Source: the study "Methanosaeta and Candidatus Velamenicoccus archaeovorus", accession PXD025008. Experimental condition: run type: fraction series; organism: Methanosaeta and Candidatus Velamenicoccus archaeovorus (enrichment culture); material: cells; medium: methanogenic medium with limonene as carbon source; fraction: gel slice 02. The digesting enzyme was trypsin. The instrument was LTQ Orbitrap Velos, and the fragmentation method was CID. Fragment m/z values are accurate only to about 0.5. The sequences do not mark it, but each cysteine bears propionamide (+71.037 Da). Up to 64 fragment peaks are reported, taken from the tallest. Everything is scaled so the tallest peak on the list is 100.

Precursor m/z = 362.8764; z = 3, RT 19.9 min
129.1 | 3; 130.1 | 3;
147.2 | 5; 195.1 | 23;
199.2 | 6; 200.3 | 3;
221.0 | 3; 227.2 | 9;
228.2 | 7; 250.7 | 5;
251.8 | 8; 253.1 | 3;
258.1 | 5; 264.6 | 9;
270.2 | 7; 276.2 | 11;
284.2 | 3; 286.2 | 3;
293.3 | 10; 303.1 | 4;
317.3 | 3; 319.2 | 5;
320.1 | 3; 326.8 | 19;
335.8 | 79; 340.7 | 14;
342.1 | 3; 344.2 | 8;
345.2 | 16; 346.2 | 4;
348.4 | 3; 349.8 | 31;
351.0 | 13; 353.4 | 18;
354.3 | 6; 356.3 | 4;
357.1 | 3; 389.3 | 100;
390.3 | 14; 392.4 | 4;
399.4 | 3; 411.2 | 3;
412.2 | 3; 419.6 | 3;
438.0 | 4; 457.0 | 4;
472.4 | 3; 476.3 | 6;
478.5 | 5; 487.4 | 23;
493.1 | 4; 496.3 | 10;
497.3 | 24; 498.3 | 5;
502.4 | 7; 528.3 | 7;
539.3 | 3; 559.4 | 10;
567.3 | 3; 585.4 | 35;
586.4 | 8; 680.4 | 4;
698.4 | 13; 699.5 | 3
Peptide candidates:
  IREEGIIEK (confidence 99%)
Formula: C47H83N13O16; Calculated monoisotopic mass: 1085.6081 Da; Explained intensity: 66%; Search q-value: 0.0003; Order not fixed by the main ion series: none
Peak assignments: 147.2 y1+ | 195.1 y3++ | 251.8 y4++ | 258.1 y2-H2O+ | 264.6 b4++ | 270.2 b2+ | 276.2 y2+ | 293.3 b5++ | 335.8 y6-H2O++ | 340.7 b6-H2O++ | 345.2 y6++ | 349.8 b6++ | 389.3 y3+ | 390.3 y3+ M+1 | 399.4 b3+ | 487.4 y8++ | 502.4 y4+ | 528.3 b4+ | 559.4 y5+ | 585.4 b5+ | 586.4 b5+ M+1 | 680.4 b6-H2O+ | 698.4 b6+ | 699.5 b6+ M+1